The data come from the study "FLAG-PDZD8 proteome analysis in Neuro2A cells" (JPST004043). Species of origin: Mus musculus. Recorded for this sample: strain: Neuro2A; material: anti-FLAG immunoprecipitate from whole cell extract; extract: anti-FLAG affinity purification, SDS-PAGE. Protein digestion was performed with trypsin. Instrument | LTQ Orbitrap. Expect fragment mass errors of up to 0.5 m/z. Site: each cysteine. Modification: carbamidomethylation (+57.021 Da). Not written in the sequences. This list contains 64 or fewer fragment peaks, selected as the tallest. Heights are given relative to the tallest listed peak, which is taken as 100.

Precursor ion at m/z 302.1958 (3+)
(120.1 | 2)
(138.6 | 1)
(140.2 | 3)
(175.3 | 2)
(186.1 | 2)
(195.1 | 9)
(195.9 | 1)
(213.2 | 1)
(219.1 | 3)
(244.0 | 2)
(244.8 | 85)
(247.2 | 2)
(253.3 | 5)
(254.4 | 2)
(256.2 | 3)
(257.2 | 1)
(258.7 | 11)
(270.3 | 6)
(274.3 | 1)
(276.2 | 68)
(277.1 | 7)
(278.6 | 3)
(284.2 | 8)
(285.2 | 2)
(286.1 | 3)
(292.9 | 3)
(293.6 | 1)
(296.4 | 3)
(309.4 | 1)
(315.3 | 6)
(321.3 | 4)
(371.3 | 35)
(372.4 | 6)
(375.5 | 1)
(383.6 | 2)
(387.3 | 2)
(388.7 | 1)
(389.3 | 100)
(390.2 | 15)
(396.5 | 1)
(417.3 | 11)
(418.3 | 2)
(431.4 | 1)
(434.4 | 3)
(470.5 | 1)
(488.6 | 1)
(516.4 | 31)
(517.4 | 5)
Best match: LRFVLTR [99%]
Theoretical neutral mass: 903.5654 Da | Precursor error: +0.2 ppm | Share of listed intensity explained: 84%
Interpreted peaks:
m/z 276.2: y(2)
m/z 389.3: y(3)
m/z 195.1: y(3)^2+
m/z 244.8: y(4)^2+
m/z 270.3: b(2)
m/z 417.3: b(3)
m/z 516.4: b(4)
m/z 258.7: b(4)^2+
m/z 315.3: b(5)^2+
m/z 371.3: y(3)-H2O
m/z 253.3: b(2)-NH3
m/z 120.1: Imm-F
m/z 372.4: y(3)-H2O iso1
m/z 390.2: y(3) iso1
m/z 418.3: b(3) iso1
m/z 517.4: b(4) iso1